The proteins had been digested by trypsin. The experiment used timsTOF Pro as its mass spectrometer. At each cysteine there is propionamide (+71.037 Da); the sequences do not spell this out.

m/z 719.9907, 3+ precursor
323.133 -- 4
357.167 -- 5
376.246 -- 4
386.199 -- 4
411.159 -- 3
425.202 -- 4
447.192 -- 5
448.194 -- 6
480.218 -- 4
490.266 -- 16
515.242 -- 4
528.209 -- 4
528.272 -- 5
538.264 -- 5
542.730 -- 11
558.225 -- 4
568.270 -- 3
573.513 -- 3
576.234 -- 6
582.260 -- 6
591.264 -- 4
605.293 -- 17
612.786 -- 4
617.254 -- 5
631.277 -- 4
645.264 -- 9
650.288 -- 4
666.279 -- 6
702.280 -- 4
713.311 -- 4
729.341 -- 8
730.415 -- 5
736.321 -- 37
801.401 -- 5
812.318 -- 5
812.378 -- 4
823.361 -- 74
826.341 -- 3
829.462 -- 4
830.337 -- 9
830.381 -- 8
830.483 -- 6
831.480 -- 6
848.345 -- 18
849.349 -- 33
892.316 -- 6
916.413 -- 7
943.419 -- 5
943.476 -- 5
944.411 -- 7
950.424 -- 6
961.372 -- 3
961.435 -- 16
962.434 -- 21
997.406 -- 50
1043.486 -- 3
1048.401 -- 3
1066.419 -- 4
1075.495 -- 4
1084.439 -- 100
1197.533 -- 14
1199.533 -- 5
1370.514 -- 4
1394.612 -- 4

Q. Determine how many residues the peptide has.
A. It contains 19 residues.

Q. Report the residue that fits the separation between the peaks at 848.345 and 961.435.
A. Difference 113.090, in line with leucine or isoleucine (L/I) (residue mass 113.084).

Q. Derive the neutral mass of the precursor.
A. The expression (m/z − 1.00728) × 3 evaluates to 2156.950 Da.

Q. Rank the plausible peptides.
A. MTVDESGQLISCSMDDTVR (99%)

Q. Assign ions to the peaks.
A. 490.27 y4; 605.29 y5; 736.32 y6; 823.36 y7; 997.41 y8; 1084.44 y9; 542.73 y9++; 1197.53 y10; 447.19 b4; 576.23 b5; 848.35 b8; 961.44 b9; 1066.42 y9-H2O; 558.23 b5-H2O; 645.26 b6-H2O; 702.28 b7-H2O; 830.34 b8-H2O; 943.42 b9-H2O; 944.41 b9-NH3

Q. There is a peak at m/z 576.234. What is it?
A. m/z 576.234 is b5: the first 5 residues (MTVDE), charge 1+.

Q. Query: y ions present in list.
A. y4, y5, y6, y7, y8, y9 and y10.

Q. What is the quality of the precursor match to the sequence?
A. The calculated m/z is 719.9869, so the error is +5.3 ppm.